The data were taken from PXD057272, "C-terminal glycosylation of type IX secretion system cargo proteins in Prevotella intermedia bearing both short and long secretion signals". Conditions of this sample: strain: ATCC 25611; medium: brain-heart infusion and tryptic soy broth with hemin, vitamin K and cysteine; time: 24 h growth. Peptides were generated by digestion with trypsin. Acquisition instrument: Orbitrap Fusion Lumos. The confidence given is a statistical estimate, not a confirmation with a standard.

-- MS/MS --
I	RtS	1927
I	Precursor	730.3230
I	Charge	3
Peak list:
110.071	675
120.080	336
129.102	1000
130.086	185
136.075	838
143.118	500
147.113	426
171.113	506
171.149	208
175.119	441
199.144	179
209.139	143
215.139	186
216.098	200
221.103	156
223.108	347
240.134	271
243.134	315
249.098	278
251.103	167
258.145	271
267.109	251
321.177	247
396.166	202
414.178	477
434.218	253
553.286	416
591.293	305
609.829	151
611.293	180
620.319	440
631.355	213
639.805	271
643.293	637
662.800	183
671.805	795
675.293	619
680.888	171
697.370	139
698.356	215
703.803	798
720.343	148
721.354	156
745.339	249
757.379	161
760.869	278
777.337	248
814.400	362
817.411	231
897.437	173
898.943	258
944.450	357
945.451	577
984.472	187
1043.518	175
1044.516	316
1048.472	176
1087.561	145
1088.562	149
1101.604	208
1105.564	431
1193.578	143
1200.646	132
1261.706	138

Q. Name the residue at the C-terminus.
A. Arginine, i.e. R.

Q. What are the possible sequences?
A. GLSYTNFGPGM[Oxidation]SM[Oxidation]GHSVC[Carbamidomethyl]VR
P(correct): 0.99
Next best: none

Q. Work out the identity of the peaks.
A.
imm H	110.071
imm F	120.080
imm Y	136.075
a2	143.118
b2	171.113
y1	175.119
b3-H2O	240.134
b3	258.145
y3	434.218
y5	620.319
y12-CH4SO++	643.293
y13-CH4SO++	671.805
y12++	675.293
y13++	703.803
y14-CH4SO++	745.339
y6	757.379
y14++	777.337
y7	814.400
y8-CH4SO	897.437
y9-CH4SO	984.472
y9	1048.472

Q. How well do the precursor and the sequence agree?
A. Theoretical m/z 730.3239; mass error -1.3 ppm.

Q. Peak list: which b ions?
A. b2 and b3.

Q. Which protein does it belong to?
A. Meso-diaminopimelate D-dehydrogenase (CLI71_10825, A0A0S3UJ72), residues 140 to 159 (other genes whose proteins hold it: 6).

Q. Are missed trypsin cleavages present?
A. No missed sites.